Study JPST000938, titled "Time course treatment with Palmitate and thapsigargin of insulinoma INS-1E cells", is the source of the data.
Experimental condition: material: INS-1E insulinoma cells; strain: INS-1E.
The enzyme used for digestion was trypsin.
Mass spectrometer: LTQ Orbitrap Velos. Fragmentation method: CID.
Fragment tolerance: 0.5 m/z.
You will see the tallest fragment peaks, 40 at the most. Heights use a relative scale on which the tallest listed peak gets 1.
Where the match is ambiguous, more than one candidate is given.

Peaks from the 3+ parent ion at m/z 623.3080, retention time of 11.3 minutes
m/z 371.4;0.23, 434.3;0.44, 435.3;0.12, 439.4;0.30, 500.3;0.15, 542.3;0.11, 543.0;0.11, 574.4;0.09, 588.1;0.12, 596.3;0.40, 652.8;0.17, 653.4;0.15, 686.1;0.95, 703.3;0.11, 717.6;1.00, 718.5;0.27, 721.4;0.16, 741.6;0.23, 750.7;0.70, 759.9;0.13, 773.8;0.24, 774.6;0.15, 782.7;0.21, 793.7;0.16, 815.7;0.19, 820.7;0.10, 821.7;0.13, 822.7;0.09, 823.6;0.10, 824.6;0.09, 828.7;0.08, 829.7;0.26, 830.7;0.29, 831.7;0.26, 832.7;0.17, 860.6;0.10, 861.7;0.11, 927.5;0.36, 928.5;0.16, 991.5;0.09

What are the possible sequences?
[iTRAQ8plex]-ETGERPSNEEIM[Oxidation]R
Estimated confidence: 99%

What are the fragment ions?
717.6: b10++ or y12++ | 434.3: b1 | 773.8: b11++ | 652.8: b9++ | 721.4: b4 | 703.3: b4-H2O | 574.4: y9++ or b3-H2O | 991.5: y8

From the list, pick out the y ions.
y8.